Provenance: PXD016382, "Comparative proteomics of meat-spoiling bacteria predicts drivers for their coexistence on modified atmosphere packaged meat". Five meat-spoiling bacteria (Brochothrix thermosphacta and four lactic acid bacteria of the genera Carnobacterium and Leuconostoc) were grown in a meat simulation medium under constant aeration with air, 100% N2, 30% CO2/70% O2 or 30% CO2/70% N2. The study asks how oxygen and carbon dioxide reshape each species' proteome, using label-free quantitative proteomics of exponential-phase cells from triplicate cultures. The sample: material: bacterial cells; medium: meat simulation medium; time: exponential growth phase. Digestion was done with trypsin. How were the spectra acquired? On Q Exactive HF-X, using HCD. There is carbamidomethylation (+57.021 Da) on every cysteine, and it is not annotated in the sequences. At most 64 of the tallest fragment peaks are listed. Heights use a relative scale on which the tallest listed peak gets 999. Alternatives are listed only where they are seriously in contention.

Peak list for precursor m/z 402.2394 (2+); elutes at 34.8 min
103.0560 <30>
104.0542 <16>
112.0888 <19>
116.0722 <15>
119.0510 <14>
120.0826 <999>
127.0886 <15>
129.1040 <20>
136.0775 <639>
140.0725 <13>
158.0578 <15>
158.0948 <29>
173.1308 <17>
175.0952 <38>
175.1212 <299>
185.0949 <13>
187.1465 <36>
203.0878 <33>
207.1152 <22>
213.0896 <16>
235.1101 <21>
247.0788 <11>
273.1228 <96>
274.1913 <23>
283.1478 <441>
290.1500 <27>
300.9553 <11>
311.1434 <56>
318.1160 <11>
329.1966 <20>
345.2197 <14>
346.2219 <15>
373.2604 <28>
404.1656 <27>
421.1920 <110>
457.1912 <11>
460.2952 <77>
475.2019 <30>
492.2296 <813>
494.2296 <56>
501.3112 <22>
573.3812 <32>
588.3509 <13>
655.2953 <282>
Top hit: ETLSVVR [0.90]
Share of listed intensity explained: 11%
Backbone bonds with an ion: 5 of 6
Source protein: GatB/YqeY domain-containing protein (RAK27_04880, A0AAW9JQW5)
Residues: 21-27
Explained peaks:
112.0888	Imm-R-NH3
158.0948	y_1-NH3
175.1212	y_1
213.0896	b_2-H2O
274.1913	y_2
373.2604	y_3
460.2952	y_4
573.3812	y_5